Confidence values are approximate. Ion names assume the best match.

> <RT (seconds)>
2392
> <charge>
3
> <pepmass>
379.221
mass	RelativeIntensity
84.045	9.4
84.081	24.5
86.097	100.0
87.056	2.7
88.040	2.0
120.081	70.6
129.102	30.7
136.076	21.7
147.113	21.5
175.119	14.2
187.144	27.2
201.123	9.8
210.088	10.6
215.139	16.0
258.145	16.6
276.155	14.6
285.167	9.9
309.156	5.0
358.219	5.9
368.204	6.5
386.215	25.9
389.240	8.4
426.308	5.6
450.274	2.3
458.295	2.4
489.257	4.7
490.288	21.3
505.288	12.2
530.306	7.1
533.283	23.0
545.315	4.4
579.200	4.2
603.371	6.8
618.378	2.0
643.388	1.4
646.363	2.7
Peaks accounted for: 147.113 is y1, 276.155 is y2, 389.240 is y3, 490.288 is y4, 603.371 is y5, 285.167 is b2, 386.215 is b3, 533.283 is b4, 646.363 is b5, 129.102 is y1-H2O, 258.145 is y2-H2O, 368.204 is b3-H2O, 358.219 is a3, 505.288 is a4, 187.144 is int IT-CO, 215.139 is int IT, 84.045 is imm(E-H2O), 84.081 is imm(K-NH3), 86.097 is imm(L/I), 120.081 is imm(F)
Hits: {"RQTFITLEK": 0.99}
Molecular formula: C51H86N14O15
Monoisotopic mass: 1134.6397 Da
Matched intensity: 82%
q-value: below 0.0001
From protein: Telomere-associated protein RIF1 (Rif1, Q6PR54)
Protein positions: 1213-1221
Organism: Mus musculus
Residues the ladder does not order: R1-Q2

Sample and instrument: Sample species: Mus musculus. Sample conditions: material: nuclear extract; extract: GFP-trap immunoprecipitate. Enzyme used for proteolysis: trypsin. Peptides were fragmented with HCD and the spectra were recorded on Q Exactive HF-X.